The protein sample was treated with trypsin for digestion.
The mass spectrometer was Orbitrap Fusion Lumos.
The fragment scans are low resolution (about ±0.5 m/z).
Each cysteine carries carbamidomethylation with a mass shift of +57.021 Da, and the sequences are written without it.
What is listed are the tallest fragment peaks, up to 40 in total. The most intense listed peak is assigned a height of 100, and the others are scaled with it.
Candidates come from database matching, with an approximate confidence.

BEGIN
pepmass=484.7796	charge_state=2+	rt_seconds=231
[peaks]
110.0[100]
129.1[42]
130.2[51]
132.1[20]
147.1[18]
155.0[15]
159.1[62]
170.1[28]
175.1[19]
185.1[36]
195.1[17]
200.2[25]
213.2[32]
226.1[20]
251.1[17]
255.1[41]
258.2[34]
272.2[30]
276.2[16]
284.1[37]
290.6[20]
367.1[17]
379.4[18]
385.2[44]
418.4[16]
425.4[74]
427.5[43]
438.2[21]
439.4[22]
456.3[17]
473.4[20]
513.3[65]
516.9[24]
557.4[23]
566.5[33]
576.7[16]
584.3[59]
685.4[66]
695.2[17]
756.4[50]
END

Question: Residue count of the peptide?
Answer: Residues: 9.

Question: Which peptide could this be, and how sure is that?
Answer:
1. DPATAPLRK [almost certain]

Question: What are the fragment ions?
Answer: 685.4: y6; 513.3: y4; 584.3: y5; 756.4: y7; 385.2: b4; 427.5: y8++; 129.1: y1-H2O; 284.1: b3; 185.1: a2; 213.2: b2; 438.2: b5-H2O; 147.1: y1; 456.3: b5; 195.1: b2-H2O; 367.1: b4-H2O; 418.4: y8-H2O++

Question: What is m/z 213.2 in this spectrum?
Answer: The annotation at m/z 213.2 is b2, which stands for the first 2 residues (DP), charge 1+.